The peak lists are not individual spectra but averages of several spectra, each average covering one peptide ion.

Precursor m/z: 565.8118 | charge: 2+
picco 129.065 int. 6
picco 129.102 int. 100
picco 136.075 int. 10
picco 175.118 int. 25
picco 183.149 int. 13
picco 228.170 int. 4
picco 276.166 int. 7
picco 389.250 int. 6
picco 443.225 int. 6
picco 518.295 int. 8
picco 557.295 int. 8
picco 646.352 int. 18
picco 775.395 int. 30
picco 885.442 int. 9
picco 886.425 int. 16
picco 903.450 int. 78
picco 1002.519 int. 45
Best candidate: KVQEQELTR [99%]
PTMs: none; Elemental formula: C47H83N15O17; Theoretical neutral mass: 1129.6091 Da; Matched intensity: 67%; Cleavages seen: 8 of 8; Organism: Homo sapiens; Residues the ladder does not order: none
Labelled peaks:
picco 129.065 int. 6 unknown
picco 129.102 int. 100 unknown
picco 136.075 int. 10 unknown
picco 175.118 int. 25 y1
picco 183.149 int. 13 unknown
picco 228.170 int. 4 b2
picco 276.166 int. 7 y2
picco 389.250 int. 6 y3
picco 443.225 int. 6 y7-H2O++
picco 518.295 int. 8 y4
picco 557.295 int. 8 p-NH3++
picco 646.352 int. 18 y5
picco 775.395 int. 30 y6
picco 885.442 int. 9 y7-H2O
picco 886.425 int. 16 y7-NH3
picco 903.450 int. 78 y7
picco 1002.519 int. 45 y8

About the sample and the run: Organism of origin: Homo sapiens. Peptide fragmentation: HCD.